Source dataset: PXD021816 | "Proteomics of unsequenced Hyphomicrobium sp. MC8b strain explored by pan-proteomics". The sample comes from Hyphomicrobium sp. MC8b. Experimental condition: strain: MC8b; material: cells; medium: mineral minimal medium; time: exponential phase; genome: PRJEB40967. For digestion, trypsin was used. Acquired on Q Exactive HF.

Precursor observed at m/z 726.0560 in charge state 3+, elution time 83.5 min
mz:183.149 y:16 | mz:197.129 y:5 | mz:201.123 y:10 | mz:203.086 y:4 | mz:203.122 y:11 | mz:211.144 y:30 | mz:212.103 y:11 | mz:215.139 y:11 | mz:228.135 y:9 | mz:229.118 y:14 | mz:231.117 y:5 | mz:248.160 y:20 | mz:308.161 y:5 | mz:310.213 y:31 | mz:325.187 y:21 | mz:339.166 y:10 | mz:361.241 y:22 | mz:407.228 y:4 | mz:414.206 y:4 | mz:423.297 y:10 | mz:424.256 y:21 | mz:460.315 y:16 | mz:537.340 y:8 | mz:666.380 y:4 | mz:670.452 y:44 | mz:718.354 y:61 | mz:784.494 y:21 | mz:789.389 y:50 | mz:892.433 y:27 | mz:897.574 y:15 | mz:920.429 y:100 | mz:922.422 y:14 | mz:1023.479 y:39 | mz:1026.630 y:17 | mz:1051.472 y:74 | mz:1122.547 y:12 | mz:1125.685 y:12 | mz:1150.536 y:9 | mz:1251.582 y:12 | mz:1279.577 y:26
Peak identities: 248.16 [y2+]; 361.24 [y3+]; 460.32 [y4+]; 670.45 [y6+]; 784.49 [y7+]; 897.57 [y8+]; 1026.63 [y9+]; 1125.69 [y10+]; 718.35 [b6+]; 789.39 [b7+]; 920.43 [b8+]; 1051.47 [b9+]; 1150.54 [b10+]; 1279.58 [b11+]; 892.43 [a8+]; 1023.48 [a9+]; 1122.55 [a10+]; 1251.58 [a11+]; 183.15 [internal PL-CO]; 197.13 [internal IT-H2O]; 201.12 [internal DL-CO]; 203.09 [internal AM]; 203.12 [internal MV-CO]; 211.14 [internal PL]; 212.10 [internal NP]; 215.14 [internal IT]; 228.14 [internal IN]; 229.12 [internal DL]; 231.12 [internal MV]; 310.21 [internal PLV]; 325.19 [internal INP]; 423.30 [internal PLVI]; 424.26 [internal NPLV]
Best match: AFRDLDAMMVEINPLVITK, probability 99%
PTMs: none
Precursor mass error: +1.4 ppm
Bond coverage: 11 of 18
Measured neutral mass: 2175.146 Da